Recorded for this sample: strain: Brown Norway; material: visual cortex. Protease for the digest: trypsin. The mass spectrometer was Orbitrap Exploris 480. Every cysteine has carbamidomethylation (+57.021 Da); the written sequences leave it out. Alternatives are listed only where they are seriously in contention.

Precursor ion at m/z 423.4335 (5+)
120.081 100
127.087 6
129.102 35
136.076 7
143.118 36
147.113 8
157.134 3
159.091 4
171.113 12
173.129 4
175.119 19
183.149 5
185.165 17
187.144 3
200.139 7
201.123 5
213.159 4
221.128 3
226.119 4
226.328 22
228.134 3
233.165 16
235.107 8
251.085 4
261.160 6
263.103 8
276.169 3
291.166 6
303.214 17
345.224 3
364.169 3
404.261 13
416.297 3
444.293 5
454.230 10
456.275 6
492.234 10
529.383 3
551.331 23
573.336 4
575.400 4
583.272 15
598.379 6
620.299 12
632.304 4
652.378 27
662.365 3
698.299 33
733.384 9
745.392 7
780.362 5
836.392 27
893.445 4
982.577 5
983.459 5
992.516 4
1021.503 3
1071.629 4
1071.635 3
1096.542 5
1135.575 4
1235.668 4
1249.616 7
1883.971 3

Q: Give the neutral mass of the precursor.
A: The expression (m/z − 1.00728) × 5 evaluates to 2112.131 Da.

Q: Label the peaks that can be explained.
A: y1+ 175.119, y2+ 303.214, y3+ 404.261, y4+ 551.331, y4++ 276.169, y5+ 652.378, y10+ 1235.668, b2+ 213.159, b9+ 992.516, y16-NH3+ 1883.971, a2+ 185.165, imm(F) 120.081

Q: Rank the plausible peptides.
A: VIDKDGIHNLENITFTKR - high, 99%

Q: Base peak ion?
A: Peak m/z 120.081 -> imm(F): the immonium ion of phenylalanine.

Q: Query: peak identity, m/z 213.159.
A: That's b2+ at m/z 213.159, in other words the first 2 residues (VI), charge 1+.

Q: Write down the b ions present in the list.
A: b2 and b9.

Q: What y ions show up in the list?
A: y1, y2, y3, y4, y5 and y10.